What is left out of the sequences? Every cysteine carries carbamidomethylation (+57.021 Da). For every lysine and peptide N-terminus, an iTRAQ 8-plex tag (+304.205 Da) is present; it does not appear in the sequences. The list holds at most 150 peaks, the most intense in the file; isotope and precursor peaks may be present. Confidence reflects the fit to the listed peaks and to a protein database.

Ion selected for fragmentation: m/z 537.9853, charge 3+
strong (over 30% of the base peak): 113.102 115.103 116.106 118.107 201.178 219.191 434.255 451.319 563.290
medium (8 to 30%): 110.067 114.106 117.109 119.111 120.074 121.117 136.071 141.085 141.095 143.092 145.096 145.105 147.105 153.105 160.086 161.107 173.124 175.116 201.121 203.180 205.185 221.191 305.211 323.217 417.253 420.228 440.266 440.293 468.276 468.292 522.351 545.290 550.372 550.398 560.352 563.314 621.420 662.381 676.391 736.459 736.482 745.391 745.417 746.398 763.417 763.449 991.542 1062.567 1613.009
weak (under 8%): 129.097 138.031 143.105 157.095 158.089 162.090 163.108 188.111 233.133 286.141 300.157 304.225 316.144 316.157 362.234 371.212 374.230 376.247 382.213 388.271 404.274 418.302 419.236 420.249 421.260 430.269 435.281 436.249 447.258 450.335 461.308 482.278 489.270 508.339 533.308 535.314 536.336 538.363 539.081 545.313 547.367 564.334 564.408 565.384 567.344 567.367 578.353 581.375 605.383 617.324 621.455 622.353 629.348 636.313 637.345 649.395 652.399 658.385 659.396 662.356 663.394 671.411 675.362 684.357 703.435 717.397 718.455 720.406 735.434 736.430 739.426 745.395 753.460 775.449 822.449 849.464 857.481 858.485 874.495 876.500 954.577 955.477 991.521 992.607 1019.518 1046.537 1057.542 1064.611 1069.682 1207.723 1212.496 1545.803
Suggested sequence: EELSLDAVK
Confidence in the match: 99%
Other possibilities: n/a
Mods: only the fixed ones
Error: +0.0 ppm
Bonds covered: 8 of 8
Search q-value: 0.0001
Precursor neutral mass: 1610.934 Da
Residues whose order the peaks leave open: none
What each peak is:
reporter: 113.102
reporter: 114.106
reporter: 115.103
reporter: 116.106
reporter: 117.109
reporter: 118.107
reporter: 119.111
reporter: 121.117
internal-DAV: 286.141
internal-LDA: 300.157
cleaved tag: 305.211
b1: 434.255
y1: 451.319
a2: 535.314
b2-H2O: 545.290
y2: 550.398
b2: 563.290
y3: 621.420
b3-H2O: 658.385
b3: 676.391
y4-H2O: 718.455
y4: 736.459
b4-H2O: 745.391
b4-H2O isotope: 746.398
b4: 763.417
b5-H2O: 858.485
b5: 876.500
b6: 991.542
b7: 1062.567

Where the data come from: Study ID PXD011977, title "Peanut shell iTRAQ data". Sample: Arachis hypogaea. Conditions of this sample: run type: fraction series; material: shell; extract: high-pH reversed-phase peptide fraction; itraq channels: mixed treatment conditions. Proteolysis was carried out with trypsin. Analysis was carried out on TripleTOF 5600.